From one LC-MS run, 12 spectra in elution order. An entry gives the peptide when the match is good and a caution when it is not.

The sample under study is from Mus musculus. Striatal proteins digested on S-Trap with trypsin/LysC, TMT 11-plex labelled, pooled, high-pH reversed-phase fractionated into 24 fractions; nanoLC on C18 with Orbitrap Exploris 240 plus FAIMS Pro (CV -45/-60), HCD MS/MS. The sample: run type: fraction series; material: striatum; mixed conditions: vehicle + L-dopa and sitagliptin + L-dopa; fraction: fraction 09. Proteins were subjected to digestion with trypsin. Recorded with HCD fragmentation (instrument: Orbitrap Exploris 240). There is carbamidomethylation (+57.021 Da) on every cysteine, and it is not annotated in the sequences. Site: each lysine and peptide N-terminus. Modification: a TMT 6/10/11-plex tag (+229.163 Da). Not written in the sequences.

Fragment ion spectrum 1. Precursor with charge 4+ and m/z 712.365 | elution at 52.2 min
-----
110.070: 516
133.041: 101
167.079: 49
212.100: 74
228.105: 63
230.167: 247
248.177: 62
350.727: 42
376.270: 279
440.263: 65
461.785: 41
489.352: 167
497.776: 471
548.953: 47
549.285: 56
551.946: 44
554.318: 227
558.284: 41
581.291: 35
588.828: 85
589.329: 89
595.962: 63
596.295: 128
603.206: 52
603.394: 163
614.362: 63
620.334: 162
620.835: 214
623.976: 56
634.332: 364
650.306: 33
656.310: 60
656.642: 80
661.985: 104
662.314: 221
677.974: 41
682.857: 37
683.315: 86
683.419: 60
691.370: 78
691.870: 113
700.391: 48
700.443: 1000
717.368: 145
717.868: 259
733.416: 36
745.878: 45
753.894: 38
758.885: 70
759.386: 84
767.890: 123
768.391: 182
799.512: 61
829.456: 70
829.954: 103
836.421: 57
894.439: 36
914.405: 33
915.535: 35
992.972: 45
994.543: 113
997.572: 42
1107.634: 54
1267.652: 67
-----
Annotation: y4 at 700.443; immonium H at 110.070; b4++ at 497.776; b6++ at 634.332; y1 at 376.270; intact tag at 230.167; b5++ at 554.318; b9++ iso1 at 768.391; y2 at 489.352; y3 at 603.394; b8++ at 717.368; b11+++ iso1 at 596.295; b9++ at 767.890; b4 at 994.543; immonium C(cam) at 133.041; b13+++ at 683.315; b9-H2O++ iso1 at 759.386; y15+++ at 656.642; internal PN at 212.100; b9-H2O++ at 758.885; b6 at 1267.652; b3++ at 440.263; b11+++ at 595.962; y5 at 799.512; y4-NH3 at 683.419; b10++ at 836.421; b5 at 1107.634; internal PS(-h2o) at 167.079; y4++ at 350.727; y7-CH4SO at 997.572; b7++ at 682.857
Proposed peptides: {"KYEDICPS(-h2o)THNM(ox)DVPNIK": 0.80, "KYEDICPST(-h2o)HNM(ox)DVPNIK": 0.10}
The doubt is over which residue is modified.

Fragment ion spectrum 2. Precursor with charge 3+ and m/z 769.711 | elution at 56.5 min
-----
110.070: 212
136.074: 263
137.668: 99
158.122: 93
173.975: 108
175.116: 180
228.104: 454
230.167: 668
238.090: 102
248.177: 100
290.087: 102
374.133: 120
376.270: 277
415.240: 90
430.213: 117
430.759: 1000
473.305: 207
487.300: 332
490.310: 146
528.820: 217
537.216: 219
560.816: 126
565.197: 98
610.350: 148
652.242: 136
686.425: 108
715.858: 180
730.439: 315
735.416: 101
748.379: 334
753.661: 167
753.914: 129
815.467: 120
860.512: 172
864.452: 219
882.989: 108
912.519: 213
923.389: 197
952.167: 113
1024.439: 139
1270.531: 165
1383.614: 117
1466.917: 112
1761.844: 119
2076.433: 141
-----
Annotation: b4++ at 430.759; intact tag at 230.167; p-CH4SO+++ at 748.379; b5++ at 487.300; immonium Y at 136.074; y3 at 537.216; y7 at 923.389; y1 at 175.116; b4 at 860.512; y10-CH4SO at 1270.531; y8 at 1024.439; y4 at 652.242; b6++ at 560.816; y11-CH4SO at 1383.614
Proposed peptides: {"KGTDIM(ox)YTGTLDCW(ox)R": 0.90}
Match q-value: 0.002

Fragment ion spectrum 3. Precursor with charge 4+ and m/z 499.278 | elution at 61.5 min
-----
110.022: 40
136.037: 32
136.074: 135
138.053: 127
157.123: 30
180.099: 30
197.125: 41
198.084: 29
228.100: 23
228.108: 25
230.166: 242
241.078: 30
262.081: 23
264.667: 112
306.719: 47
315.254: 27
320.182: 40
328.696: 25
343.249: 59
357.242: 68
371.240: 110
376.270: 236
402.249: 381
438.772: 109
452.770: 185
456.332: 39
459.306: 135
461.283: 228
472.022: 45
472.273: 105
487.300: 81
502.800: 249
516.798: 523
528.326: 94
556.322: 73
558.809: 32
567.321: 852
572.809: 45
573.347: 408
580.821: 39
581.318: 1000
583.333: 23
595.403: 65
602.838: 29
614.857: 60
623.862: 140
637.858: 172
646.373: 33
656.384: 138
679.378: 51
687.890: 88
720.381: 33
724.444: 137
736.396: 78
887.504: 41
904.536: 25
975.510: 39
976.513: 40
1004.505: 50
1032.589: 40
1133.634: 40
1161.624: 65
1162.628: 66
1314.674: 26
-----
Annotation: b7++ at 581.318; b6++ at 516.798; y3 at 573.347; intact tag at 230.166; y1 at 376.270; b5++ at 452.770; b8++ at 637.858; y4-CH4SO at 656.384; b4-NH3 at 724.444; y2 at 459.306; immonium Y at 136.074; b4++ at 371.240; y3-NH3 at 556.322; b7 iso1 at 1162.628; b3-NH3 at 595.403; b7 at 1161.624; b1 at 343.249; b3++ at 306.719; b7-NH3++ at 572.809; b5-NH3 at 887.504; a7 at 1133.634; b6 at 1032.589; b2 at 456.332; y4 at 720.381; internal NT(-h2o) at 198.084; a1 at 315.254; b5 at 904.536; internal M(ox)N at 262.081
Proposed peptides: {"LLREYQELM(ox)NT(-h2o)K": 0.90}
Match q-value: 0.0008

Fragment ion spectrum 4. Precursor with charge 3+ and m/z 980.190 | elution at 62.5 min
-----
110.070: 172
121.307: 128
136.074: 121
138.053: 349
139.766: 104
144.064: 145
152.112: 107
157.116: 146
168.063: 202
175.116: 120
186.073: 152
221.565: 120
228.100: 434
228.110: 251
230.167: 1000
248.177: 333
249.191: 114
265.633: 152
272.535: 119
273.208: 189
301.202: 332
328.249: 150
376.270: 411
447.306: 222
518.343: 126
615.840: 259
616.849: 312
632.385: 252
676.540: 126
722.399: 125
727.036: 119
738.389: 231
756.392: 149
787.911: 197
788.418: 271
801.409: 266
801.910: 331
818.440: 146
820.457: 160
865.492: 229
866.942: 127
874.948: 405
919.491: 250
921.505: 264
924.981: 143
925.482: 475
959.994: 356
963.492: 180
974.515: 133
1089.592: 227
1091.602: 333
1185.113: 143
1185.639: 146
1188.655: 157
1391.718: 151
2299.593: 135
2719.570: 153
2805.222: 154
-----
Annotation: intact tag at 230.167; y1 at 376.270; b12++ at 874.948; b14++ at 959.994; y9 at 1091.602; b1 at 301.202; b11++ iso1 at 801.910; b11++ at 801.409; y7 at 921.505; b8++ at 615.840; y4 at 632.385; y2 at 447.306; a1 at 273.208; y6 at 820.457; p-NH3+++ at 974.515; y3 at 518.343
Proposed peptides: {"AVAT(-h2o)GKM(ox)DENQFVAVTSTNAAK": 0.55, "AVATGKM(ox)D(-h2o)ENQFVAVTSTNAAK": 0.30}
The doubt is over which residue is modified.

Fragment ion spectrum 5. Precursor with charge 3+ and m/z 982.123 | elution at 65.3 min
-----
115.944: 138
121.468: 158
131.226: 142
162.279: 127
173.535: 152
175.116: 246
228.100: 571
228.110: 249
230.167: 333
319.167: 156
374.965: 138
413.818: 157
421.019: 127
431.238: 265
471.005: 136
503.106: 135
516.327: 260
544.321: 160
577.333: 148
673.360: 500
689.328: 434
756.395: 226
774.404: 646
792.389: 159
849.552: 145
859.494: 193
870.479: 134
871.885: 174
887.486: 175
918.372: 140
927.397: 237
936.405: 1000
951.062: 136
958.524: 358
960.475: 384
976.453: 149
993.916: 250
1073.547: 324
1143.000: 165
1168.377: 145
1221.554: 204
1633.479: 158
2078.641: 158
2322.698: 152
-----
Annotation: y16++ at 936.405; b6 at 774.404; b5 at 673.360; y12++ at 689.328; y9 at 960.475; b8 at 958.524; intact tag at 230.167; b9 at 1073.547; b3 at 431.238; a4 at 516.327; y17++ at 993.916; y1 at 175.116; y16-H2O++ at 927.397; b6-H2O at 756.395; y11 at 1221.554; a7 at 859.494; b7 at 887.486; y15++ at 871.885; b4 at 544.321; y7 at 792.389; y3 at 319.167; p-NH3+++ at 976.453
Proposed peptides: {"SGGIETIAN(deam)EYSDRCTPACISLGSR": 0.90}

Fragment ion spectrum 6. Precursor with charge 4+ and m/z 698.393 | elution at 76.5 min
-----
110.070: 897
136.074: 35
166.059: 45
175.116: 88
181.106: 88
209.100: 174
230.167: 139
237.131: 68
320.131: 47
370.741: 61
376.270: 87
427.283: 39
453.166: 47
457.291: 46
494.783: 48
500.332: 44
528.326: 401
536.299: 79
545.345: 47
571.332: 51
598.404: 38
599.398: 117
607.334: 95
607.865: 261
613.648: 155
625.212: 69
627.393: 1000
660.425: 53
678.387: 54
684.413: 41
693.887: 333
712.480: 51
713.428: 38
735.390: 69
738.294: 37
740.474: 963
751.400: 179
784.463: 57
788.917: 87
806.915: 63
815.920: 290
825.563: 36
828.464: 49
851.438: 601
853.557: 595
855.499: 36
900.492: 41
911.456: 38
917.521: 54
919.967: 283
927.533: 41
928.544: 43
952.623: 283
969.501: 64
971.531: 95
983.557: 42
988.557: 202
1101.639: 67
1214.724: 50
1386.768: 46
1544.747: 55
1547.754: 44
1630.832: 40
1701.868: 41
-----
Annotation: b5 at 627.393; b6 at 740.474; immonium H at 110.070; y13++ at 851.438; b7 at 853.557; b4 at 528.326; y10++ at 693.887; y12++ at 815.920; b8 at 952.623; y14++ at 919.967; y8++ at 607.865; y6 at 988.557; y11++ at 751.400; internal HA at 209.100; y14+++ at 613.648; intact tag at 230.167; a5 at 599.398; y6-NH3 at 971.531; internal HA-CO at 181.106; y1 at 175.116; b14++ at 788.917; internal VH at 237.131; y7 at 1101.639; y15++ at 969.501; y12-H2O++ at 806.915; y5 at 917.521; y3 at 660.425; a6 at 712.480; y8 at 1214.724; y6++ at 494.783; internal HAEN(deam) at 453.166; b9++ at 545.345; y10 at 1386.768; b3 at 457.291; a4 at 500.332; y5-NH3 at 900.492; y13 at 1701.868; y12 at 1630.832; y14-NH3++ at 911.456; a7 at 825.563
Proposed peptides: {"GLGAVILVHAEN(deam)GDLIAQEQKR": 0.99}
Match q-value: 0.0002

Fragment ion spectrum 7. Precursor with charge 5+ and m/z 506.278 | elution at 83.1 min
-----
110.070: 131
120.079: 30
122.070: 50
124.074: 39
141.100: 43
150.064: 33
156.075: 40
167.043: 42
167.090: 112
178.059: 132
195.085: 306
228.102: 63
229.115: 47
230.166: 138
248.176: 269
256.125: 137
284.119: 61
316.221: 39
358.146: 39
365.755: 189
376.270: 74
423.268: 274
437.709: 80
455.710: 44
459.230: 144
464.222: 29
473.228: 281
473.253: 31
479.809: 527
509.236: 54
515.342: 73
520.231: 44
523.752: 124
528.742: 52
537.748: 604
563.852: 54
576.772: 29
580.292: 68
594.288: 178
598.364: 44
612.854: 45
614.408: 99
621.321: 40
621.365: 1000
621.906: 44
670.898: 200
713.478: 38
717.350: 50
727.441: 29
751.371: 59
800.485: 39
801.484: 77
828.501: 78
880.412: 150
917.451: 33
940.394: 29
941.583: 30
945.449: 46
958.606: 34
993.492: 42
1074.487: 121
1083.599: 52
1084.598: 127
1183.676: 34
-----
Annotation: y9++ at 621.365; b8++ at 537.748; y6++ at 479.809; b7++ at 473.228; y5++ at 423.268; y10++ at 670.898; y4++ at 365.755; b9++ at 594.288; intact tag at 230.166; immonium H at 110.070; b8 at 1074.487; y3-NH3 at 614.408; b6++ at 437.709; y5-NH3 at 828.501; y1 at 376.270; y2-NH3 at 515.342; internal VDS(-h2o) at 284.119; y8++ at 563.852; b8-H2O++ at 528.742; internal LD at 229.115; b7 at 945.449; y9-NH3++ at 612.854; y3++ at 316.221; y4-NH3 at 713.478; y6 at 958.606; a7 at 917.451; y6-NH3 at 941.583; b7-H2O++ at 464.222; y11++ at 727.441
Proposed peptides: {"GHYTEGAELVDS(-h2o)VLDVVRK": 0.85}
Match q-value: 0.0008

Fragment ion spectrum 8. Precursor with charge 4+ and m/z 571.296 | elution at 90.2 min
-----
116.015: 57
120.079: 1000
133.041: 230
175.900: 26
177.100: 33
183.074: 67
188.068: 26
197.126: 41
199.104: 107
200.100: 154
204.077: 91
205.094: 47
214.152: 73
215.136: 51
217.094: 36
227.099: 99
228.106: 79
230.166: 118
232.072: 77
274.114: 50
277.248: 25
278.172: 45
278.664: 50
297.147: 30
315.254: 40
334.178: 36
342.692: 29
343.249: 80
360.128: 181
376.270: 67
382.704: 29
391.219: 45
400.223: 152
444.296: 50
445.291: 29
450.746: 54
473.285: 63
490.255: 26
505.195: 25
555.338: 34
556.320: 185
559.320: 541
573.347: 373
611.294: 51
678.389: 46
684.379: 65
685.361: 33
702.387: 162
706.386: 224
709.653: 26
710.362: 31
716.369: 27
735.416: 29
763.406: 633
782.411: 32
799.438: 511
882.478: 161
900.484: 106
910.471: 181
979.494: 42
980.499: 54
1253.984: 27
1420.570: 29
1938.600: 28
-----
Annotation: immonium F at 120.079; b5 at 763.406; b3 at 559.320; y5 at 799.438; y3 at 573.347; immonium C(cam) at 133.041; b4 at 706.386; y3-NH3 at 556.320; internal CAQ at 360.128; b6 at 910.471; y4 at 702.387; y6-H2O at 882.478; internal AQ at 200.100; y5++ at 400.223; intact tag at 230.166; internal TP at 199.104; y6 at 900.484; internal PE at 227.099; internal CA-CO at 204.077; b1 at 343.249; internal CA at 232.072; y1 at 376.270; y4-H2O at 684.379; y6++ at 450.746; internal IT at 215.136; b2 at 444.296; y3-NH3++ at 278.664; internal FG at 205.094; a4 at 678.389; y3-H2O++ at 278.172; y5-H2O++ at 391.219; internal IT-H2O at 197.126; a1 at 315.254; y3-H2O at 555.338; y4-NH3 at 685.361; internal FG-CO at 177.100; y5-NH3 at 782.411; y2 at 445.291; a5 at 735.416; y4-H2O++ at 342.692
Proposed peptides: {"LTDFGFCAQITPEQS(-h2o)K": 0.90}
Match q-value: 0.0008

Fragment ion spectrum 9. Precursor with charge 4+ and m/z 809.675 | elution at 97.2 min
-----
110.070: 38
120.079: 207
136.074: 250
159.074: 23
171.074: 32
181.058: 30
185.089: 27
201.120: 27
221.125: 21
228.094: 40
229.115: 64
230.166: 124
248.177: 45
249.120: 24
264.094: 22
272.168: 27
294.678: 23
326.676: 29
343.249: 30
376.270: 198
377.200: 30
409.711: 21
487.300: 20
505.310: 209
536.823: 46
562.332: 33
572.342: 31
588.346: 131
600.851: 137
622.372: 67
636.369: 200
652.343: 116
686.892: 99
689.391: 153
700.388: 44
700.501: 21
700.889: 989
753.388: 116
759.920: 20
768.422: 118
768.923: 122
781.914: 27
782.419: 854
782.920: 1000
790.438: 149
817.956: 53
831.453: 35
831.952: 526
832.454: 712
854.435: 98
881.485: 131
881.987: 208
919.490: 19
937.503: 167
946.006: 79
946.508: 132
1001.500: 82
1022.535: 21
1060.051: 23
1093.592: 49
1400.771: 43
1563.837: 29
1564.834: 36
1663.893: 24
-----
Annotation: b10++ iso1 at 782.920; b9++ at 700.889; b10++ at 782.419; b11++ iso1 at 832.454; b11++ at 831.952; immonium Y at 136.074; y2 at 505.310; b12++ iso1 at 881.987; immonium F at 120.079; b8++ at 636.369; y1 at 376.270; y6-CH4SO at 937.503; y4-CH4SO at 689.391; y5-CH4SO at 790.438; b7++ at 600.851; b13++ iso1 at 946.508; y3-CH4SO at 588.346; b12++ at 881.485; intact tag at 230.166; y3 at 652.343; y4 at 753.388; y5 at 854.435; y6 at 1001.500; b13++ at 946.006; internal VE at 229.115; y8-CH4SO at 1093.592; b5++ at 536.823; b9 at 1400.771; b10 iso1 at 1564.834; b6++ at 572.342; b1 at 343.249; y4++ at 377.200; y3++ at 326.676; b10 at 1563.837; internal VE-CO at 201.120; internal FT at 249.120; internal TG at 159.074; b16-NH3++ at 1060.051; y3-CH4SO++ at 294.678; b2 at 700.501; internal FT-CO at 221.125; y2-H2O at 487.300
Proposed peptides: {"IKWGEAGAEYVVESTGVFTTM(ox)EK": 0.99}
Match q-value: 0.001

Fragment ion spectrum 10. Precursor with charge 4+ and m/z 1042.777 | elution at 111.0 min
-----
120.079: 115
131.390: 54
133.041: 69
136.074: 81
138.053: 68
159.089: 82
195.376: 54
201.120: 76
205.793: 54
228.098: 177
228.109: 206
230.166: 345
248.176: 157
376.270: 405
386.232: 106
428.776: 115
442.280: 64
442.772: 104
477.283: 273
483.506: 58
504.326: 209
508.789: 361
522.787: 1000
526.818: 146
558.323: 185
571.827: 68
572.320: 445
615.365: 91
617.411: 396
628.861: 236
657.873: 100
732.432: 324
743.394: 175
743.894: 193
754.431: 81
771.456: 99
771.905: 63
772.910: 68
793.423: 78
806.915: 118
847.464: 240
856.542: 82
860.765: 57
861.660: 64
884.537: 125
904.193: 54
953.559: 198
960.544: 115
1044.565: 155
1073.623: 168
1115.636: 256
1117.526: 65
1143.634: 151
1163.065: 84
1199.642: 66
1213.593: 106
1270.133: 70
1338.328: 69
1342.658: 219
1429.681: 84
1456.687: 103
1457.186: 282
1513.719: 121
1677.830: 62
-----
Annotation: b7++ at 522.787; b8++ at 572.320; y1 at 376.270; y3 at 617.411; intact tag at 230.166; y4 at 732.432; y25++ iso1 at 1457.186; a8 at 1115.636; y5 at 847.464; b9++ at 628.861; y2 at 504.326; b12++ iso1 at 743.894; b12++ at 743.394; y7 at 1073.623; b7 at 1044.565; b8 at 1143.634; b6 at 884.537; immonium F at 120.079; y6 at 960.544; b5++ at 386.232; y19++ at 1213.593; b6++ at 442.772; y25++ at 1456.687; b5 at 771.456; y18++ at 1163.065; a6 at 856.542; immonium W at 159.089; b5-NH3 at 754.431; internal SL at 201.120; y20++ at 1270.133; immonium C(cam) at 133.041; b13++ at 771.905; y12 at 1677.830
Proposed peptides: {"RGITNLCVIGGDGSLTGADTFRSEWSDLLN(deam)DLQK": 0.99}
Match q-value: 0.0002

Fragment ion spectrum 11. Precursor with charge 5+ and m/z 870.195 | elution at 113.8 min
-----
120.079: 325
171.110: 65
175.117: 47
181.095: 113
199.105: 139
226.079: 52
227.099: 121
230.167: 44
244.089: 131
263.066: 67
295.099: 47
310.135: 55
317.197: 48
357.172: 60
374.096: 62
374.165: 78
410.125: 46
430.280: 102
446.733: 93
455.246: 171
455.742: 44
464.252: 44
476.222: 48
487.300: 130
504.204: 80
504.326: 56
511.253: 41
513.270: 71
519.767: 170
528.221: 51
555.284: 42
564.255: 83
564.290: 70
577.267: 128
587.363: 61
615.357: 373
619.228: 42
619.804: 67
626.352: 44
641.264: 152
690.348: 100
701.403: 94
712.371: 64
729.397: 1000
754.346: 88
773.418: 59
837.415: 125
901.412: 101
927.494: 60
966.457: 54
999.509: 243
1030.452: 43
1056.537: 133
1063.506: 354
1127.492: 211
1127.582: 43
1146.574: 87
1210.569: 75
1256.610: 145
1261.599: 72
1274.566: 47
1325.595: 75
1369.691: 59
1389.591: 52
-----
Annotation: b5 at 729.397; b4 at 615.357; immonium F at 120.079; y5 at 641.264; b10 at 1256.610; internal PT at 199.105; b8 at 1056.537; internal QD at 244.089; b3 at 487.300; internal PE at 227.099; internal PT-H2O at 181.095; b2 at 430.280; y7 at 901.412; a5 at 701.403; y6 at 754.346; y9++ at 564.255; internal LQDM(ox) at 504.204; internal FPE at 374.165; internal DM(ox) at 263.066; internal LG at 171.110; b5-NH3 at 712.371; a4 at 587.363; internal LQD at 357.172; b7 at 927.494; b11 at 1369.691; y11 at 1389.591; internal PTEAE at 528.221; b1 at 317.197; y1 at 175.117; y10 at 1274.566; intact tag at 230.167; y8 at 1030.452
Proposed peptides: {"SLGQNPTEAELQDM(ox)INEVDADGNGTIDFPEFLTMM(diox)AR": 0.55, "SLGQNPTEAELQDM(ox)INEVDADGNGTIDFPEFLTM(diox)MAR": 0.35}
The doubt is over which residue is modified.

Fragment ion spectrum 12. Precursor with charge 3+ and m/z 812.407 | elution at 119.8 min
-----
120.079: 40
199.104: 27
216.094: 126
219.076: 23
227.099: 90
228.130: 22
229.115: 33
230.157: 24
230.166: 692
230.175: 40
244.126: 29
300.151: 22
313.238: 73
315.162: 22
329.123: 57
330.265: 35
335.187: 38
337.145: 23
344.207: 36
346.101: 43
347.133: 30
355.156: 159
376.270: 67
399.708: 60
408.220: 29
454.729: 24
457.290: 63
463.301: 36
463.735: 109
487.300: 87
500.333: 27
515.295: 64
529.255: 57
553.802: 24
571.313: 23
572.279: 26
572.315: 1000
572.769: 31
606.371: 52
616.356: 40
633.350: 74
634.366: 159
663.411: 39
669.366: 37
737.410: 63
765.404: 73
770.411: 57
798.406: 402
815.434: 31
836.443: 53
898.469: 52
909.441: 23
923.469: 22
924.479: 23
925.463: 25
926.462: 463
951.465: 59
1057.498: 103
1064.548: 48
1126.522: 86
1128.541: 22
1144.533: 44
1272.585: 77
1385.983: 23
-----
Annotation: b3 at 572.315; intact tag at 230.166; b6 at 926.462; b5 at 798.406; internal PEQ at 355.156; y3 at 634.366; internal SQ at 216.094; b7 at 1057.498; internal PE at 227.099; y2 at 487.300; b8-H2O at 1126.522; b9 at 1272.585; y4 at 765.404; y1 at 376.270; b2 at 457.290; y6 at 951.465; a5 at 770.411; internal QMS-H2O at 329.123; y5 at 836.443; a6 at 898.469; y7 at 1064.548; b8 at 1144.533; y3-H2O at 616.356; immonium F at 120.079; b4 at 669.366; b1 at 344.207; internal LD at 229.115; internal QMS at 347.133; internal PE-CO at 199.104; internal MS at 219.076; internal PEQ-H2O at 337.145; b6-NH3 at 909.441; internal LDA at 300.151; internal QV at 228.130; internal SQV at 315.162
Proposed peptides: {"NLDPEQMSQVLDAMFE(-h2o)K": 0.90}
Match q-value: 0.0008